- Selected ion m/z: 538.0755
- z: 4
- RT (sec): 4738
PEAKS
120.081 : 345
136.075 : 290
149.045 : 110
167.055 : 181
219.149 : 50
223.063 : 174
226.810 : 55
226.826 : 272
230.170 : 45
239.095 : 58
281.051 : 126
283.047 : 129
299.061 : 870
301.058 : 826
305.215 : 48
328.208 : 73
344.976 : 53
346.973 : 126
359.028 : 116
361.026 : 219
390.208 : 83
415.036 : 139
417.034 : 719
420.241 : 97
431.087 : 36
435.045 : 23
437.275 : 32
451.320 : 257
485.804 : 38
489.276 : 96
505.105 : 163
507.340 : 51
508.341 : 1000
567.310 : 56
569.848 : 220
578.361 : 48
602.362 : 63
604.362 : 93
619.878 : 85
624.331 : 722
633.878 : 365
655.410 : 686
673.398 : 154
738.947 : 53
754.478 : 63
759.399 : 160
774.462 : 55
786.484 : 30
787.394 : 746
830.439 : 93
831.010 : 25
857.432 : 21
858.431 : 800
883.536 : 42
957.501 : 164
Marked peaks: 390.208 = y(4); 489.276 = y(5); 602.362 = y(6); 673.398 = y(7); 786.484 = y(8); 883.536 = y(9); 604.362 = b(3); 437.275 = b(5)^2+; 485.804 = b(6)^2+; 569.848 = b(8)^2+; 633.878 = b(9)^2+; 738.947 = b(11)^2+; 774.462 = b(12)^2+; 831.010 = b(13)^2+; 305.215 = intact tag
First choice: [TMTpro]-ALDIRPPAQPLALVSGAR
Posterior probability: 90%
PTMs: a TMTpro tag on the N-terminus
Molecular formula: C90[13C]7H166N26[15N]2O26
Mass error: +1.2 ppm
Intensity explained: 12%
Bonds covered: 10 of 17
Measured neutral mass: 2148.273 Da
Probable co-eluting peptide: [TMTpro]-DFGYAVFGK[TMTpro]/3 at m/z 537.97, with 451.320 = y(1); 508.341 = y(2); 567.310 = b(2); 624.331 = b(3); 655.410 = y(3); 754.478 = y(4); 787.394 = b(4); 858.431 = b(5); 957.501 = b(6)

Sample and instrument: The sample was digested using trypsin. Data were collected on Orbitrap Fusion Lumos.